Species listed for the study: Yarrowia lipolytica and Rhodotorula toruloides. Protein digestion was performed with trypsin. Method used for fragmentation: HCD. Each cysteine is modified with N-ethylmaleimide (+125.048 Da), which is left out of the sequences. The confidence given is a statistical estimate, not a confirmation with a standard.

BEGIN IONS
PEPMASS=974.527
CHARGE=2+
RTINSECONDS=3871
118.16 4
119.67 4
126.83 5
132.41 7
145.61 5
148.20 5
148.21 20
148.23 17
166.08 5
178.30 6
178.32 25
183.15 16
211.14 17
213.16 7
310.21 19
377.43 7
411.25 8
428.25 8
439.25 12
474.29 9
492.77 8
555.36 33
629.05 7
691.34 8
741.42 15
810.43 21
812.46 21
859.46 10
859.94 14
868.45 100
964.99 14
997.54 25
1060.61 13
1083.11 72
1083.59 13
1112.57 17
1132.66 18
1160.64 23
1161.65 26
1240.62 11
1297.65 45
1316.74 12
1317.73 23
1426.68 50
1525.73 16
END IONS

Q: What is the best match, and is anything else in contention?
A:
* LVPLVEGQDGQAGEPAIVR - confident, 99%

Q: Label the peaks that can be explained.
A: y5+ = 555.36, y7+ = 741.42, y8+ = 812.46, y10+ = 997.54, y11+ = 1112.57, y12+ = 1240.62, y13+ = 1297.65, y14+ = 1426.68, y17++ = 868.45, b2+ = 213.16, b3+ = 310.21, y17-NH3++ = 859.94, int PL-CO = 183.15, int PL = 211.14, int PLVE = 439.25

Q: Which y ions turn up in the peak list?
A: y5, y7, y8, y10, y11, y12, y13, y14 and y17.

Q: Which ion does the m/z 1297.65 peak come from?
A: It is y13+ at m/z 1297.65: the last 13 residues (GQDGQAGEPAIVR), charge 1+.